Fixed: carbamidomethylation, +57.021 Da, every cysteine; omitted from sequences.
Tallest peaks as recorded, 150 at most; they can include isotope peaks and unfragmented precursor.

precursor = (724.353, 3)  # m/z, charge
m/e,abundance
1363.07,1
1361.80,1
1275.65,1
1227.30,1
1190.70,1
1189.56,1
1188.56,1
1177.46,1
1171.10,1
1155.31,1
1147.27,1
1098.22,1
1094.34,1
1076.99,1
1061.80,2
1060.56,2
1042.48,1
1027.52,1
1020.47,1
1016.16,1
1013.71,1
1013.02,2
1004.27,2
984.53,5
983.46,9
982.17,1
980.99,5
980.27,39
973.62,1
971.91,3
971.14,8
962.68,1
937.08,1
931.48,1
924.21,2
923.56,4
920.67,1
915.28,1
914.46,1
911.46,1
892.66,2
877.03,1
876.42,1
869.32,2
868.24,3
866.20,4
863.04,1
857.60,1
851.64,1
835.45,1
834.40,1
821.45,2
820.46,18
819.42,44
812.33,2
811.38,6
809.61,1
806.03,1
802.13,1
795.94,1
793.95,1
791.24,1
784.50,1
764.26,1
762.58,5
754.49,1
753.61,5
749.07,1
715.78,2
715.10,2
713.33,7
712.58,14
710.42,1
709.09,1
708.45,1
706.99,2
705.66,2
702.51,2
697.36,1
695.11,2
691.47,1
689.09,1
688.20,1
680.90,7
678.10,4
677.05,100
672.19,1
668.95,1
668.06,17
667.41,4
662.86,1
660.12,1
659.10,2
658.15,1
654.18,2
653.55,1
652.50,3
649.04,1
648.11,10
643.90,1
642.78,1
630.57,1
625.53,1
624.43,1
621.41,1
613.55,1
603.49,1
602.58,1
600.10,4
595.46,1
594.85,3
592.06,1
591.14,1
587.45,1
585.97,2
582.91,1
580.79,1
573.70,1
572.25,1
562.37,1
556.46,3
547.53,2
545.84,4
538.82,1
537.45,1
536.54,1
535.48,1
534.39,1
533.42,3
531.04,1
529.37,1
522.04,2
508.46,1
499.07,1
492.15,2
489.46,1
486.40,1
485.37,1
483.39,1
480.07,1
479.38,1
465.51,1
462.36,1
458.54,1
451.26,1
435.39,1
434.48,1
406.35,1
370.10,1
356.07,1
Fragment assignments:
533.42,y5
648.11,y6 +D
811.38,y7 +Y
983.46,y9 +N[+0.9840]G
556.46,y10 2+ +Q
600.10,y11 2+ +S
677.05,y13 2+ +PG
712.58,y14 2+ +A
866.20,y17 2+ +LHG
923.56,y18 2+ +D
980.27,y19 2+ +I
819.42,b8
1060.56,b11 +PGS
594.85,b12 2+ +Q
652.50,b13 2+ +N[+0.9840]
680.90,b14 2+ +G
762.58,b15 2+ +Y
668.06,y13-H2O 2+
534.39,y5 isotope
649.04,y6 isotope
812.33,y7 isotope
820.46,b8 isotope
984.53,y9 isotope
Best hit: VIIDLHGAPGSQN[+0.9840]GYDNSGQK
Estimated probability: 0.95
Other contenders: -
Calculated mass: 2170.0291 Da
Matched intensity: 67%
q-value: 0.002
Protein's organism: Serendipita vermifera
Precursor neutral mass: 2170.037 Da
Order taken from the database: V1-I2, L5-G7, P9-G10, N17-K21

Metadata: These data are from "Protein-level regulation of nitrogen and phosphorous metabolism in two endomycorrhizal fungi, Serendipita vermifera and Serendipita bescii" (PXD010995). The material is from Serendipita vermifera MAFF 305830. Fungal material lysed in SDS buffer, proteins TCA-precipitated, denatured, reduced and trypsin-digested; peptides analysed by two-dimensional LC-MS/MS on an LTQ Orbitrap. Recorded for this sample: method: 2D LC-MS/MS, LTQ Orbitrap. Proteolysis: trypsin. Expect fragment mass errors of up to 0.5 m/z.